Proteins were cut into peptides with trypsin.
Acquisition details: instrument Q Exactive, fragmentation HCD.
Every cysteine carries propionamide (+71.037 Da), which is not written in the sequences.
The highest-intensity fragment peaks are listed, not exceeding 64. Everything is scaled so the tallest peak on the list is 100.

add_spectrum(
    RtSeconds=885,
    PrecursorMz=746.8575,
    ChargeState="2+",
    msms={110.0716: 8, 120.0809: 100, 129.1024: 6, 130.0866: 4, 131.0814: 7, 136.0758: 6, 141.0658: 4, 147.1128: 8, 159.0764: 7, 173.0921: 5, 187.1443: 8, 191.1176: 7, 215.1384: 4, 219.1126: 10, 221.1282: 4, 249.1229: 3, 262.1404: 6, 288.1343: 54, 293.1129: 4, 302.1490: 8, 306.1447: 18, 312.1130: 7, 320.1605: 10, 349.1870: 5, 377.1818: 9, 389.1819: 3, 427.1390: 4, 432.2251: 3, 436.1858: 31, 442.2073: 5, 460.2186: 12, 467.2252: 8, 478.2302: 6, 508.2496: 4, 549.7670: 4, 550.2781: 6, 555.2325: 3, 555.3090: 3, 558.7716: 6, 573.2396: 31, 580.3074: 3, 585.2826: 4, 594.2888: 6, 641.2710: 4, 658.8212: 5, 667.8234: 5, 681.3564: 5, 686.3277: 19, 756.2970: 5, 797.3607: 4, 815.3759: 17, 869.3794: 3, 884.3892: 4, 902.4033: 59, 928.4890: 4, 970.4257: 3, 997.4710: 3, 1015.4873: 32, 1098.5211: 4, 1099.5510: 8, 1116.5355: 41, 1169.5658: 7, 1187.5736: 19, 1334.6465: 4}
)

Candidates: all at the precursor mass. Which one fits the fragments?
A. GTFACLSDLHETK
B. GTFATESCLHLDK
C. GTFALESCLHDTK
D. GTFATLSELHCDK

Option D, GTFATLSELHCDK.

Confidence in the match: 0.99
Interpreted peaks:
m/z 120.0809: imm. F
m/z 902.4033: y7
m/z 288.1343: b3-H2O
m/z 1116.5355: y9
m/z 1015.4873: y8
m/z 436.1858: y3
m/z 573.2396: y4
m/z 686.3277: y5
m/z 1187.5736: y10
m/z 306.1447: b3
m/z 815.3759: y6
m/z 460.2186: b5-H2O
m/z 320.1605: TFA internal
m/z 219.1126: FA internal
m/z 377.1818: b4
m/z 110.0716: imm. H
m/z 302.1490: TFA-H2O internal
m/z 147.1128: y1
m/z 467.2252: SELH internal
m/z 187.1443: TL-CO internal
m/z 159.0764: b2
m/z 191.1176: FA-CO internal
m/z 312.1130: HC internal
m/z 131.0814: a2
m/z 1169.5658: y10-H2O
m/z 478.2302: b5
m/z 594.2888: y10^2+
m/z 129.1024: y1-H2O
m/z 558.7716: y9^2+
m/z 262.1404: y2
m/z 667.8234: y11^2+
m/z 173.0921: AT internal
m/z 658.8212: y11-H2O^2+
m/z 349.1870: a4
m/z 1334.6465: y11
m/z 1098.5211: y9-H2O
m/z 130.0866: y1-NH3
m/z 884.3892: y7-H2O
m/z 549.7670: y9-H2O^2+
m/z 508.2496: y8^2+
m/z 221.1282: TF-CO internal
m/z 215.1384: TL internal
m/z 585.2826: y10-H2O^2+
m/z 427.1390: HCD internal
m/z 141.0658: b2-H2O
m/z 797.3607: y6-H2O
m/z 555.2325: y4-H2O
m/z 997.4710: y8-H2O
m/z 249.1229: TF internal